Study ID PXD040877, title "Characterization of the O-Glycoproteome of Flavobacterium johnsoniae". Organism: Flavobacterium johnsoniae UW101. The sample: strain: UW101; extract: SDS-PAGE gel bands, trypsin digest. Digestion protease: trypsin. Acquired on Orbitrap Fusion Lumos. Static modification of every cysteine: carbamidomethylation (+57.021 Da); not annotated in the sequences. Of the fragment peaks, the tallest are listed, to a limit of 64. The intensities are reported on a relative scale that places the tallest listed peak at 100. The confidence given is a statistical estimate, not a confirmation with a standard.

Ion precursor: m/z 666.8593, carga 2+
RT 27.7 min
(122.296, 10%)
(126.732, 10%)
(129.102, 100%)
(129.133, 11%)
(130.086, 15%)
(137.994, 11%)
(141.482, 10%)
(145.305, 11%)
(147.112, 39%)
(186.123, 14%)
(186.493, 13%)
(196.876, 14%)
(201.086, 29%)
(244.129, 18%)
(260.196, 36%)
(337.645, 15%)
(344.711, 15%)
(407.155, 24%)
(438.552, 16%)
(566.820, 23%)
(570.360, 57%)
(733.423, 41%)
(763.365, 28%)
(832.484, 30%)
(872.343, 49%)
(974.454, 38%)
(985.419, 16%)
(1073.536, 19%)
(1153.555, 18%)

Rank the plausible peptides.
1. AEN[+0.9840]GKVYPNVLK, 95%

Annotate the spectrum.
| m/z | ion |
|---|---|
| 147.112 | y1 |
| 260.196 | y2 |
| 570.360 | y5 |
| 733.423 | y6 |
| 832.484 | y7 |
| 566.820 | y10^2 |
| 201.086 | b2 |
| 763.365 | b7 |
| 974.454 | b9 |
| 129.102 | y1-H2O |
| 130.086 | y1-NH3 |
| 186.123 | GK internal |

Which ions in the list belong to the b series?
b2, b7 and b9.

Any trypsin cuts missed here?
Total missed: 1 (after K5).

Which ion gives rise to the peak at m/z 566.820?
m/z 566.820 is due to y10^2, that is, the last 10 residues (NGKVYPNVLK), charge 2+.